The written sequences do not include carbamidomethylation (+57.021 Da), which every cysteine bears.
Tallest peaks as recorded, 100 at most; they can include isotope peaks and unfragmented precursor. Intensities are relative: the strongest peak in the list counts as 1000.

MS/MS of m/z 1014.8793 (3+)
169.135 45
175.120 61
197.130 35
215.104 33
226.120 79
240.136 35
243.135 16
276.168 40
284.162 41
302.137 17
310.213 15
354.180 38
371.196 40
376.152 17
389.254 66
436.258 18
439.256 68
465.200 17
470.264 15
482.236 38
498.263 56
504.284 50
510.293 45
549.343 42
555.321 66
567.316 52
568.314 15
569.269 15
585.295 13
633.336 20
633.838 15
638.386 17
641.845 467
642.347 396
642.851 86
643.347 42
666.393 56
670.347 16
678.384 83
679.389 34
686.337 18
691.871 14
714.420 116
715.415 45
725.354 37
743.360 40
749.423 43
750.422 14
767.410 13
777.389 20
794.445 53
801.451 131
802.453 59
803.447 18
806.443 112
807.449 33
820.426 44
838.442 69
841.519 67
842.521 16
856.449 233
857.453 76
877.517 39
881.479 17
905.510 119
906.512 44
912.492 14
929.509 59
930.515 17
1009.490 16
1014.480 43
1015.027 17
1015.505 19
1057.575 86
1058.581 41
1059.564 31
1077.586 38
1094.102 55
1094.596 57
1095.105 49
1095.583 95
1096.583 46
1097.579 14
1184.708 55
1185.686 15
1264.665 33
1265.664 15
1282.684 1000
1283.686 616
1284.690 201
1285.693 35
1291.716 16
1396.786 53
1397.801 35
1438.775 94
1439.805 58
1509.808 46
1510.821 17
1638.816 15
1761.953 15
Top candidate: DVSPVSTGLPAAPVLEAGVPQQQSPLDLTR 0.99
Molecular formula: C133H220N36O45; Calculated mass: 3041.6033 Da; Precursor error: +4.2 ppm; Share of listed intensity explained: 79%; Protein: Tumor necrosis factor receptor superfamily member 3 (LTBR, P36941); Location: 300-329; Protein's organism: Homo sapiens; Neutral mass: 3041.616 Da; Order taken from the database: D1-V2, P4-V5, P10-A12, P13-V14, L15-E16, G18-V19, P20-Q21, P25-L26
Fragment assignments:
175.120  y1
276.168  y2
389.254  y3
504.284  y4
714.420  y6
801.451  y7
929.509  y8
1057.575  y9
1282.684  y11
641.845  y11^2+
1438.775  y13
1509.808  y14
1094.102  y21^2+
215.104  b2
302.137  b3
498.263  b5
585.295  b6
686.337  b7
743.360  b8
856.449  b9
1095.583  b12
1291.716  b14
912.492  y8-17
1264.665  y11-18
633.336  y11-17^2+
725.354  b8-18
838.442  b9-18
470.264  a5
169.135  internal PV-28
197.130  internal PV
226.120  internal PQ
240.136  internal PAA
243.135  internal LE
284.162  internal VSP
310.213  internal PVL
354.180  internal PQQ
371.196  internal SPVS
436.258  internal PAAPV
439.256  internal PVLE
482.236  internal PQQQ
510.293  internal PVLEA
549.343  internal PAAPVL
555.321  internal PVSTGL
567.316  internal PVLEAG
569.269  internal PQQQS
568.314  internal PVLEAG 13C
633.838  y11-17^2+ 13C
642.347  y11^2+ 13C
642.851  y11^2+ 13C2
802.453  y7 13C
857.453  b9 13C
930.515  y8 13C
1058.581  y9 13C
1094.596  y21^2+ 13C
1095.105  y21^2+ 13C2
1096.583  b12 13C
1097.579  b12 13C2
1265.664  y11-18 13C
1283.686  y11 13C
1284.690  y11 13C2
1285.693  y11 13C3
1510.821  y14 13C

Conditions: Sample source (organism): Homo sapiens. How were the ions fragmented? By HCD.